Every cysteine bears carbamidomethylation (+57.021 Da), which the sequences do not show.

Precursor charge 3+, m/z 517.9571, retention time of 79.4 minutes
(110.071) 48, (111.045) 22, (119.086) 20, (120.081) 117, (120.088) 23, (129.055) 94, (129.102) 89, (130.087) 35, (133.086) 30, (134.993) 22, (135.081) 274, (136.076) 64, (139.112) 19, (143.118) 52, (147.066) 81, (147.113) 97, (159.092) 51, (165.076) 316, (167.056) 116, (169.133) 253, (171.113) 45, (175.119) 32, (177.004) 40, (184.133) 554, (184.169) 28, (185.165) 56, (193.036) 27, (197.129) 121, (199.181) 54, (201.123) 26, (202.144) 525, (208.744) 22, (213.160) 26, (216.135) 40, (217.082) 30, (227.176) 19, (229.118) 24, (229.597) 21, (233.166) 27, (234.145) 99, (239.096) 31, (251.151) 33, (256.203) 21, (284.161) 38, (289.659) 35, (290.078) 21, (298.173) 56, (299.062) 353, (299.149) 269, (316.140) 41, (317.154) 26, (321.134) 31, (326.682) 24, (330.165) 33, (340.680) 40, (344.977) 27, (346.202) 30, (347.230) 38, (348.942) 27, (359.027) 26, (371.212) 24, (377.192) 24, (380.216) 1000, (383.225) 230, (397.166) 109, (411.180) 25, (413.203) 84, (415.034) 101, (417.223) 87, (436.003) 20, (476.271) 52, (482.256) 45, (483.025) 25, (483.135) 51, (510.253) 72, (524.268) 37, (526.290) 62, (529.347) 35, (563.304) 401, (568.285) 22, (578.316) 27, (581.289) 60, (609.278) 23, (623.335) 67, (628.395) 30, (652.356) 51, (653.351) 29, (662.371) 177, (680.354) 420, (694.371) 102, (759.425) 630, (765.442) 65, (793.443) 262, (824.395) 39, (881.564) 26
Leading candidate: VCHLLGLPVSELSK (secure, 99%)
PTMs: only the fixed ones
Elemental formula: C69H118N18O20S
Precursor mass error: +0.3 ppm
Cleavages seen: 11 of 13
From protein: Nmy-1 (WBGene00095254, A0A2A6CU27)
Position in protein: 367-380
Species: Pristionchus pacificus
Precursor neutral mass: 1550.849 Da
Interpreted peaks: 380.216 = y7²⁺, 759.425 = y7, 680.354 = b6, 563.304 = y5, 793.443 = b7, 662.371 = y6, 397.166 = b3, 694.371 = b13-H2O²⁺, 234.145 = y2, 147.113 = y1, 129.102 = y1-H2O, 413.203 = PVSE internal, 510.253 = b4, 623.335 = b5, 765.442 = a7, 526.290 = PVSEL internal, 476.271 = y4, 652.356 = a6, 110.071 = imm(H), 482.256 = a4, 216.135 = y2-H2O, 340.680 = b6²⁺, 284.161 = PVS internal, 347.230 = y3, 524.268 = CHLL internal, 130.087 = y1-NH3, 330.165 = SEL internal, 411.180 = CHL internal, 371.212 = y7-H2O²⁺

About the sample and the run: The study's record names Caenorhabditis briggsae and Pristionchus pacificus. Conditions of this sample: material: whole animals (gravid adults); genotype: wild type; treatment: IgG control (rabbit IgG); time: adult; extract: immunoprecipitation. Protein cleavage by trypsin. Instrument: Q Exactive Plus (fragmentation by HCD).